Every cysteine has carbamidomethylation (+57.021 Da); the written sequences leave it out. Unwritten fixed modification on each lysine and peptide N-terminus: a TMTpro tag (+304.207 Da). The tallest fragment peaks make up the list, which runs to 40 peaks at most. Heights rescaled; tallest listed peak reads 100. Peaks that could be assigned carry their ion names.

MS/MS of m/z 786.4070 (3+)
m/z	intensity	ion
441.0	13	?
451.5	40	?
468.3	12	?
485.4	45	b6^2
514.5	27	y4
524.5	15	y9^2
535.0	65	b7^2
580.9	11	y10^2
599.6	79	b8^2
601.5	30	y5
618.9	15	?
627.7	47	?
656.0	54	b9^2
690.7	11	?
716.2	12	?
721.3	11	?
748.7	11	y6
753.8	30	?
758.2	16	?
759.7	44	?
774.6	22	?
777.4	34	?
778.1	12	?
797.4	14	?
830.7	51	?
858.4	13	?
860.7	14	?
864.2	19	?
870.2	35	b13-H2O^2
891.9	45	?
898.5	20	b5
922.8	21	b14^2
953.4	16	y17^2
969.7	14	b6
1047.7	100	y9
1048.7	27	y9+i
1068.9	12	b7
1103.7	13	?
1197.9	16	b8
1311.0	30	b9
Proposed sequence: M[+15.9949]TLTMAVELPDSFSPELR
Reliability: likely
Could also be: MTLTM[+15.9949]AVELPDSFSPELR (unlikely)
The doubt is over which residue is modified.
From protein: Beta-adrenergic receptor kinase 1 (GRK2, P25098)
Residues: 405-422
Taxon: Homo sapiens

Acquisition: This sample is of Homo sapiens origin. Digestion of the proteins employed trypsin. Fragmentation technique: CID. Expect fragment mass errors of up to 0.5 m/z.